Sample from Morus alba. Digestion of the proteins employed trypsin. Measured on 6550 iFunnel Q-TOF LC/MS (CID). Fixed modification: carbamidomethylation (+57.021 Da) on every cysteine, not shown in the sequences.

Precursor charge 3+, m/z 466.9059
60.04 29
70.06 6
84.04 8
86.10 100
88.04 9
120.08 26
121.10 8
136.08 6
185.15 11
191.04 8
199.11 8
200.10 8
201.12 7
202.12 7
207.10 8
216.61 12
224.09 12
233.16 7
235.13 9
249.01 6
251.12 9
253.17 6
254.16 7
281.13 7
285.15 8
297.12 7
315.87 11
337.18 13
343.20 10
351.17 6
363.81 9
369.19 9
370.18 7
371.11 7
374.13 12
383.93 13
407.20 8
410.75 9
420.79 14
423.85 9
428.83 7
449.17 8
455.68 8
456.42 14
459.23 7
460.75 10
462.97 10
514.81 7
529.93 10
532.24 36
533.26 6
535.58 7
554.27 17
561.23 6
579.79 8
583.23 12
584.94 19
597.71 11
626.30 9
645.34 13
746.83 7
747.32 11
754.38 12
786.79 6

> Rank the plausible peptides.
1. RPDYISLFMEK, probability 98%

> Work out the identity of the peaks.
immonium L/I (86.10), b4 (532.24), immonium S (60.04), immonium F (120.08), y4 (554.27), b5 (645.34), y6 (754.38), immonium D (88.04), b3 (369.19), y3 (407.20), immonium E-H2O (84.04), b2 (254.16), immonium Y (136.08), immonium P (70.06), b3-H2O (351.17)

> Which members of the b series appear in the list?
b2, b3, b4 and b5.

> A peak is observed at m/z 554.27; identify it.
m/z 554.27, ion y4, the last 4 residues (FMEK), charge 1+.

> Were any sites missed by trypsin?
No, none.